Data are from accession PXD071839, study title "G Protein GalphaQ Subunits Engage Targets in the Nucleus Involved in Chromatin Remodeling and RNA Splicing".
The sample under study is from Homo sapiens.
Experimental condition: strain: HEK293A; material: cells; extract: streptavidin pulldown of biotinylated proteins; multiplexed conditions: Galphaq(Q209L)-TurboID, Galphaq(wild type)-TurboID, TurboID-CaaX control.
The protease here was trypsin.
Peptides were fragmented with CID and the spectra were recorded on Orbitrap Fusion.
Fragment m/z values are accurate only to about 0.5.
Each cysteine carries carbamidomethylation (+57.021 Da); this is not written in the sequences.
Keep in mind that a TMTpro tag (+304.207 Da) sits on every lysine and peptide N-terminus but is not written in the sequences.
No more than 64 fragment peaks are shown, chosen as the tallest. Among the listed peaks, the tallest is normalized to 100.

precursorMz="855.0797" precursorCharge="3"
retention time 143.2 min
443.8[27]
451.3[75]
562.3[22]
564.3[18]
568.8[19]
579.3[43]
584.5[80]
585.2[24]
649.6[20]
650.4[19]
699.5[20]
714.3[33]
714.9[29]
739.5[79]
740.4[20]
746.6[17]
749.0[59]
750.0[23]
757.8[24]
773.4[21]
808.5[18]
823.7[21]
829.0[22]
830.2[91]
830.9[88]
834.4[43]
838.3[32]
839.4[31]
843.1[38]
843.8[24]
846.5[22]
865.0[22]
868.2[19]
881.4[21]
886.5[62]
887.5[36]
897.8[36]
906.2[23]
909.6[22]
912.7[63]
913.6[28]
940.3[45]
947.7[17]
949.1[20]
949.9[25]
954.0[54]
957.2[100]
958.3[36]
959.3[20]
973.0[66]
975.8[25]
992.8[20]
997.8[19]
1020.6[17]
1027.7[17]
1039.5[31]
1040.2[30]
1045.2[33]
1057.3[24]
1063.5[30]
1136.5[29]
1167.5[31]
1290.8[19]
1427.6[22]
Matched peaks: 451.3 [y1 +K], 579.3 [y2 +Q], 739.5 [y3 +C], 886.5 [y4 +F], 443.8 [y4²⁺], 1136.5 [y6 +SY], 568.8 [y6²⁺], 1020.6 [b7], 1167.5 [b8 +F], 584.5 [b8²⁺], 1427.6 [b10 +ME], 714.3 [b10²⁺], 757.8 [b11²⁺ +S], 912.7 [b13²⁺ +YF], 992.8 [b14²⁺ +C], 562.3 [y2-NH3], 749.0 [b11-H2O²⁺], 1057.3 [b15²⁺ or y15-NH3²⁺], 740.4 [y3 isotope], 887.5 [y4 isotope]
Plausible peptides: {"EGGLNMNFMESYFCQK": "99%"}
Theoretical neutral mass: 2562.2202 Da
Error: -1.2 ppm
Cleavages seen: 8 of 15
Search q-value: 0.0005
Source protein: Desmoglein-1 (DSG1, Q02413)
Protein's organism: Homo sapiens